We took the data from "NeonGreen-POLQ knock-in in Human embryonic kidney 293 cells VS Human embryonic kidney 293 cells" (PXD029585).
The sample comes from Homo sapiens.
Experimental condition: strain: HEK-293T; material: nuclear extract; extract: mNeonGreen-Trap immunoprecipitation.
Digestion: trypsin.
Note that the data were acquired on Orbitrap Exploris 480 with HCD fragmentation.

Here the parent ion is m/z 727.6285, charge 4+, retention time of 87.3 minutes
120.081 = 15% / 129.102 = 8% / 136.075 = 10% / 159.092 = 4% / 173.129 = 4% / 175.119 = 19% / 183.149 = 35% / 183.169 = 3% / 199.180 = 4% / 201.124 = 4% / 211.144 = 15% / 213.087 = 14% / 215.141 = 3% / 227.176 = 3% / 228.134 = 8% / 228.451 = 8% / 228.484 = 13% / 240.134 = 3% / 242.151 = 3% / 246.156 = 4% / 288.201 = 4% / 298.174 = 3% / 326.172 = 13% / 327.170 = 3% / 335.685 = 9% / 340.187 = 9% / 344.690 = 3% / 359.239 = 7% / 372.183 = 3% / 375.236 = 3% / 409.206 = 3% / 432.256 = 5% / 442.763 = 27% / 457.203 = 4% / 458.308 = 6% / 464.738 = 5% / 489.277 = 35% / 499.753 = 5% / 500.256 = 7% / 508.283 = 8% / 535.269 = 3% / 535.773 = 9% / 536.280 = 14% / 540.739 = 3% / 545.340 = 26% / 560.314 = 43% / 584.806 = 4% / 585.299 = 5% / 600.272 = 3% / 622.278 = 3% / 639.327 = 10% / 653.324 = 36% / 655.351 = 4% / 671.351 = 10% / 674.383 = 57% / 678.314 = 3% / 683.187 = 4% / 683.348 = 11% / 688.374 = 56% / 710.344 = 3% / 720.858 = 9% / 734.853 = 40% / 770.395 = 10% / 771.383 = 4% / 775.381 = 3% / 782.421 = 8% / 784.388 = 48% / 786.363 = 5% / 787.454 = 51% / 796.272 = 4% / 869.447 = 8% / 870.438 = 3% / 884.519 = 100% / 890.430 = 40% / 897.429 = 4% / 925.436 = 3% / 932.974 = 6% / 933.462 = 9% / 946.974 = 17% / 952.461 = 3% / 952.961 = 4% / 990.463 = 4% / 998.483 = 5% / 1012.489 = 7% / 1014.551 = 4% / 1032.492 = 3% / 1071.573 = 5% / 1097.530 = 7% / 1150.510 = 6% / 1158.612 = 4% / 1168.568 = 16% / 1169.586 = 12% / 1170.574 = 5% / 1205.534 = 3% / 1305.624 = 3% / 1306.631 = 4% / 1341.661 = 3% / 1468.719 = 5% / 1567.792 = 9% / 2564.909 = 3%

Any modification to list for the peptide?
The answer is no.

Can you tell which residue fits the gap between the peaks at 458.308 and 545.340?
Gap: 87.032 | Match: serine (S) | Residue mass: 87.032

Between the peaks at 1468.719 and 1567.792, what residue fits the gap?
The residue matching the gap of 99.073 is valine (V), residue mass 99.068.

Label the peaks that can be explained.
175.119 [y1] | 246.156 [y2] | 359.239 [y3] | 458.308 [y4] | 545.340 [y5] | 674.383 [y6] | 787.454 [y7] | 884.519 [y8] | 442.763 [y8 2+] | 508.283 [y9 2+] | 227.176 [b2] | 536.280 [b5] | 683.348 [b6] | 782.421 [b7] | 869.447 [b8] | 1097.530 [b10] | 1168.568 [b11] | 1305.624 [b12] | 653.324 [b12 2+] | 1468.719 [b13] | 734.853 [b13 2+] | 1567.792 [b14] | 784.388 [b14 2+] | 890.430 [b16 2+] | 946.974 [b17 2+] | 1012.489 [b18 2+] | 775.381 [b14-H2O 2+] | 199.180 [a2] | 655.351 [a6] | 183.149 [internal PI-CO] | 211.144 [internal PI] | 213.087 [internal PD] | 326.172 [internal PDI] | 340.187 [internal PIE] | 120.081 [F immonium] | 136.075 [Y immonium] | 1306.631 [b12 iso1]

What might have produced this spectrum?
ILDGHFVSPMAHYVPDIMPIESVIAR (99%)